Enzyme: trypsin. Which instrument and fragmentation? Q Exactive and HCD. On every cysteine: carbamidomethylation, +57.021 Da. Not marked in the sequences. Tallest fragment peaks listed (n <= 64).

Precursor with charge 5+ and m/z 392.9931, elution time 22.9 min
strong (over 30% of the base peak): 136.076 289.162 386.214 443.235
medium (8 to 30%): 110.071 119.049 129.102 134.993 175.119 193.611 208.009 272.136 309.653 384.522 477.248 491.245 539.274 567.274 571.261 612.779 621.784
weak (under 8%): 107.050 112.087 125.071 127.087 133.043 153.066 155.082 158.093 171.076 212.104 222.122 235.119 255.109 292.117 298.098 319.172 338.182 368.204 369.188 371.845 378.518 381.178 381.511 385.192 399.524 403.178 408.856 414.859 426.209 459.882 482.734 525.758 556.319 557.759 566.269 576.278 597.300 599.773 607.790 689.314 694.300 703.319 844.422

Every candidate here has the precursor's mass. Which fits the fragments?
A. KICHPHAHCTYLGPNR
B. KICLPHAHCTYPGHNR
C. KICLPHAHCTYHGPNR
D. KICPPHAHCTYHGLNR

A fits best.

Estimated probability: 0.99
Labelled peaks:
175.119: y1
289.162: y2
386.214: y3
193.611: y3++
443.235: y4
222.122: y4++
556.319: y5
539.274: b4
844.422: b7
491.245: b8++
571.261: b9++
381.178: b9+++
621.784: b10++
414.859: b10+++
703.319: b11++
158.093: y1-NH3
272.136: y2-NH3
368.204: y3-H2O
369.188: y3-NH3
426.209: y4-NH3
385.192: b3-NH3
482.734: b8-NH3++
612.779: b10-H2O++
127.087: GP-CO internal
155.082: GP internal
212.104: PN internal
235.119: HP internal
298.098: CH internal
110.071: immonium H
112.087: immonium R-NH3
133.043: immonium C(cam)
136.076: immonium Y